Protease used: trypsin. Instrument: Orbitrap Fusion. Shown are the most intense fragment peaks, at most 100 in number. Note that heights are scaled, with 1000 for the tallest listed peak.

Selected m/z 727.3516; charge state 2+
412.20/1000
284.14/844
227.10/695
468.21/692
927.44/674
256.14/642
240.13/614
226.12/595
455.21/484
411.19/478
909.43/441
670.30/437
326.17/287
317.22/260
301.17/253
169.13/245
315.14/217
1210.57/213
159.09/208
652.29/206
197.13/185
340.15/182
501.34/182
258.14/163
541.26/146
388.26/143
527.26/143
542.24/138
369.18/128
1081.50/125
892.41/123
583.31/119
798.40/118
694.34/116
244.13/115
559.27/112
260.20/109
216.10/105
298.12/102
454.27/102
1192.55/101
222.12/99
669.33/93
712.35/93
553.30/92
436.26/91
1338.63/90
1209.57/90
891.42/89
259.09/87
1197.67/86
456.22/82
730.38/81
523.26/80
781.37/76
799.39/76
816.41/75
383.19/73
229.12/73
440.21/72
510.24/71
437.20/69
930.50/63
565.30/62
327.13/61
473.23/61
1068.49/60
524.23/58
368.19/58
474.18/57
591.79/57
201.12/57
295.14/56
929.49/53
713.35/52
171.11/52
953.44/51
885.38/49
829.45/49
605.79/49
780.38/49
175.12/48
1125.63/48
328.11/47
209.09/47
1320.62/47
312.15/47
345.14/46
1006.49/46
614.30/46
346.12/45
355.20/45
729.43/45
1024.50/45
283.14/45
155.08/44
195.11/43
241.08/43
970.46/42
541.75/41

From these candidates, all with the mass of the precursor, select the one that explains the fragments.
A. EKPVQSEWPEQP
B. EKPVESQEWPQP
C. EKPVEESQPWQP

EKPVEESQPWQP, labeled C. b and y ions with a match: 9 for A, 11 for B and 13 for C.

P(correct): 99%
Annotation: 159.09 [imm(W)], 226.12 [y2-H2O], 227.10 [y2-NH3], 240.13 [b2-H2O], 244.13 [y2], 258.14 [b2], 326.17 [int PVE], 327.13 [int ESQ-H2O], 328.11 [int EES-H2O], 345.14 [int ESQ], 346.12 [int EES], 355.20 [b3], 412.20 [y3-H2O], 436.26 [b4-H2O], 454.27 [b4], 455.21 [b8-H2O^2], 474.18 [int EESQ], 510.24 [y4-NH3], 527.26 [y4], 542.24 [int PVEES], 565.30 [b5-H2O], 583.31 [b5], 605.79 [b10^2], 670.30 [int PVEESQ], 694.34 [b6-H2O], 712.35 [b6], 781.37 [b7-H2O], 799.39 [b7], 909.43 [b8-H2O], 927.44 [b8], 1006.49 [b9-H2O], 1024.50 [b9], 1081.50 [y9-H2O], 1192.55 [b10-H2O], 1210.57 [b10], 1320.62 [b11-H2O], 1338.63 [b11]